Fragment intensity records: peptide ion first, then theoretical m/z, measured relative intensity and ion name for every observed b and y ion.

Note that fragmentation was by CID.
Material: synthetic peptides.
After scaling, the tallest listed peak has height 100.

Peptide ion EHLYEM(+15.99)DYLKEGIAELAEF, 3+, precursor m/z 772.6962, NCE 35
295.13	4	y2+
366.17	3	y3+
479.25	5	y4+
549.22	2	b8++
605.76	2	b9++
608.29	4	y5+
610.33	2	y11++
669.81	5	b10++
679.33	7	y6+
734.33	3	b11++
762.84	2	b12++
819.33	24	b6+
854.90	17	b14++
919.42	71	b15++
934.36	1	b7+
975.96	65	b16++
978.48	5	y9+
1011.48	92	b17++
1076.00	100	b18++
1097.42	2	b8+
1106.57	2	y10+
1210.51	6	b9+
1219.66	2	y11+

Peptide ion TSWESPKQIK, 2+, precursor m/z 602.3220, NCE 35
189.09	2	b2+
260.20	4	y2+
350.72	2	y6++
375.17	3	b3+
388.26	3	y3+
415.24	2	y7++
472.73	6	b8++
504.21	7	b4+
508.28	100	y8++
516.35	2	y4+
529.27	5	b9++
551.80	28	y9++
591.24	7	b5+
613.40	25	y5+
700.44	51	y6+
816.39	3	b7+
829.48	31	y7+
944.45	8	b8+
1015.56	12	y8+
1057.53	17	b9+

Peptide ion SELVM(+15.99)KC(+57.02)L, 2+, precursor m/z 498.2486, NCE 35
217.08	76	b2+
284.14	1	y4++
292.13	18	y2+
330.17	65	b3+
333.67	3	y5++
352.69	4	b6++
390.21	78	y6++
420.23	35	y3+
429.23	39	b4+
432.70	80	b7++
454.73	7	y7++
567.26	100	y4+
576.27	19	b5+
666.33	92	y5+
704.36	18	b6+
779.42	99	y6+
864.40	35	b7+

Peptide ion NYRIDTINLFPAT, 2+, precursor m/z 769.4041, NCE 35
288.16	31	y3+
434.21	1	b3+
435.22	16	y4+
547.30	2	b4+
548.31	1	y5+
552.30	3	b9++
625.83	10	b10++
662.33	11	b5+
674.36	4	b11++
709.88	19	b12++
876.48	21	y8+
990.50	4	b8+
991.51	2	y9+
1103.58	30	b9+
1104.59	11	y10+
1250.65	100	b10+

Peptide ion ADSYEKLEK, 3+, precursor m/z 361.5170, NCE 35
147.11	1	y1+
187.07	21	b2+
259.17	2	y4++
274.10	2	b3+
276.16	1	y2+
323.69	4	y5++
389.24	2	y3+
405.22	7	y6++
437.17	1	b4+
448.74	100	y7++
468.72	2	b8++
506.25	79	y8++
646.38	1	y5+

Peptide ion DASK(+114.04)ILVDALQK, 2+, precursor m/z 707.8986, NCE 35
274.10	1	b3+
275.17	5	y2+
388.26	9	y3+
459.29	30	y4+
514.27	3	b9++
516.24	11	b4+
571.35	19	y9++
574.32	72	y5+
614.87	57	y10++
629.33	41	b5+
650.39	44	y11++
673.39	57	y6+
742.41	31	b6+
786.47	100	y7+
841.48	40	b7+
899.56	69	y8+
956.50	16	b8+
1027.54	8	b9+
1140.63	14	b10+
1141.69	7	y9+
1268.68	13	b11+

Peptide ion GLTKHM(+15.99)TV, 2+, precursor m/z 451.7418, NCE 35
171.11	26	b2+
200.63	3	b4++
219.13	12	y2+
272.16	10	b3+
316.17	10	y5++
342.68	14	b6++
366.17	66	y3+
393.20	100	b7++
400.26	3	b4+
423.23	5	y7++
503.23	11	y4+
537.31	5	b5+
631.32	8	y5+
684.35	19	b6+
732.37	36	y6+
785.40	4	b7+